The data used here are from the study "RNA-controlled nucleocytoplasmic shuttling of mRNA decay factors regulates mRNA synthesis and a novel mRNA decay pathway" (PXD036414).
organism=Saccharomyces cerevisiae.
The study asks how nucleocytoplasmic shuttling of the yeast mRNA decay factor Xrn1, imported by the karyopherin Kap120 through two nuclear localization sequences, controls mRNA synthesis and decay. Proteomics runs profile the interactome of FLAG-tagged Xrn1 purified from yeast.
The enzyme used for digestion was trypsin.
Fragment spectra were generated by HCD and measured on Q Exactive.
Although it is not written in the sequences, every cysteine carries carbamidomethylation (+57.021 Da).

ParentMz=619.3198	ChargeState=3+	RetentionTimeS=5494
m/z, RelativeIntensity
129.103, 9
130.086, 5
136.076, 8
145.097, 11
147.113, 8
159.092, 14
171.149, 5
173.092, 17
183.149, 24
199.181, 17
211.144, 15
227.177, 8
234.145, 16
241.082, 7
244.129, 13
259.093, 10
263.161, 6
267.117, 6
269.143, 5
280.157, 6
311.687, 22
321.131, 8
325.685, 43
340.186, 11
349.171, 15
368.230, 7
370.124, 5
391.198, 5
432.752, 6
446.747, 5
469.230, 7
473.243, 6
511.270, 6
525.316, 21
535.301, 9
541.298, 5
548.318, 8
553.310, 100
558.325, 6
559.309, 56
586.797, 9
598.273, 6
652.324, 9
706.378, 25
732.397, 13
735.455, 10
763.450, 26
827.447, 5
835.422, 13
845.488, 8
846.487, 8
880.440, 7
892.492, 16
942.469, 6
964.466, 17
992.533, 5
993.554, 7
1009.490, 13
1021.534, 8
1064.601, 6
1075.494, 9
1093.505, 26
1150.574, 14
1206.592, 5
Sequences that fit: {"ERGPIPIEEEFPLN[+0.9840]SK": "almost certain, 99%"}
Modified residues: deamidation on N14 | Formula: C83H130N20O28 | Mass error: +0.7 ppm | Source protein: 5'-3' exoribonuclease 1 (XRN1, P22147) | Protein positions: 913-928 | Species: Saccharomyces cerevisiae | Observed mass: 1854.938 Da | Order not shown by the fragments: E1-I5, P12-L13
Fragment assignments: y1-H2O 129.103; y1-NH3 130.086; y1 147.113; internal PI-CO 183.149; internal PI 211.144; y2 234.145; internal EE-H2O 241.082; internal EE 259.093; y5^2 280.157; b6^2 325.685; internal PIE 340.186; y3 349.171; b8^2 446.747; internal PIEE 469.230; internal FPLN[+0.9840] 473.243; b9^2 511.270; a5 525.316; b5-H2O 535.301; y5-H2O 541.298; b5 553.310; y5 559.309; internal PIEEE 598.273; y11^2 652.324; y6 706.378; a7 735.455; b7 763.450; y7 835.422; b8 892.492; y8 964.466; b9 1021.534; y9-H2O 1075.494; y9 1093.505; b10 1150.574; y10 1206.592